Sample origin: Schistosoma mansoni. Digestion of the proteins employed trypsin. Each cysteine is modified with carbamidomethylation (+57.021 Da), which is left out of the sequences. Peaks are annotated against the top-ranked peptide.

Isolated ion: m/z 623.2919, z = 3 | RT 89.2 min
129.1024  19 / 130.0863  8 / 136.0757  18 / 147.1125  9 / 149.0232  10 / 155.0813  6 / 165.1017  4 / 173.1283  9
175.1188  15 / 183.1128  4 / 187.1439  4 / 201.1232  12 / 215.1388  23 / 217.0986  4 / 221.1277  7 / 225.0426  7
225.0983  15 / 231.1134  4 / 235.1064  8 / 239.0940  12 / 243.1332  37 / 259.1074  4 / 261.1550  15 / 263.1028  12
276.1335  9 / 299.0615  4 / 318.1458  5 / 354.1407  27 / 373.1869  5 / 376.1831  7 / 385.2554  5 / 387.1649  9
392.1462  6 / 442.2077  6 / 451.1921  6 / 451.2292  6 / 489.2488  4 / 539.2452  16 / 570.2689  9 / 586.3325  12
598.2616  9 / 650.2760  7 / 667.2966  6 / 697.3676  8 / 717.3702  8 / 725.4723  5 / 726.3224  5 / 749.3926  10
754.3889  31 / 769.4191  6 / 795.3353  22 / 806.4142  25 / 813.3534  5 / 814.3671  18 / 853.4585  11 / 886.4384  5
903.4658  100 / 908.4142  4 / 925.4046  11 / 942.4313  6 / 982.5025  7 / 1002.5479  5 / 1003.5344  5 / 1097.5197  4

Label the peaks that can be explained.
{"147.1125": "y1 +K", "261.1550": "y2 +N", "376.1831": "y3 +D", "539.2452": "y4 +Y", "667.2966": "y5 +Q", "814.3671": "y6 +F", "942.4313": "y7 +Q", "225.0983": "b2 +SH", "354.1407": "b3 +E", "451.1921": "b4 +P", "598.2616": "b5 +F", "726.3224": "b6 +Q", "813.3534": "b7 +S", "129.1024": "y1-H2O", "130.0863": "y1-NH3", "650.2760": "y5-NH3", "925.4046": "y7-NH3", "217.0986": "b4-H2O^2+", "795.3353": "b7-H2O", "570.2689": "a5", "373.1869": "internal-PFQ", "136.0757": "imm(Y)"}

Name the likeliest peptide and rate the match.
SHEPFQSIQFQYDNK [confident]

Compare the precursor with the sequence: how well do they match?
m/z (calc) = 623.2918; error = +0.1 ppm.

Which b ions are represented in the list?
b2, b3, b4, b5, b6 and b7.

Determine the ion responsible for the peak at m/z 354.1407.
m/z 354.1407 is assigned as b3, that is, the first 3 residues (SHE), charge 1+.

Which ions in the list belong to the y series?
y1, y2, y3, y4, y5, y6 and y7.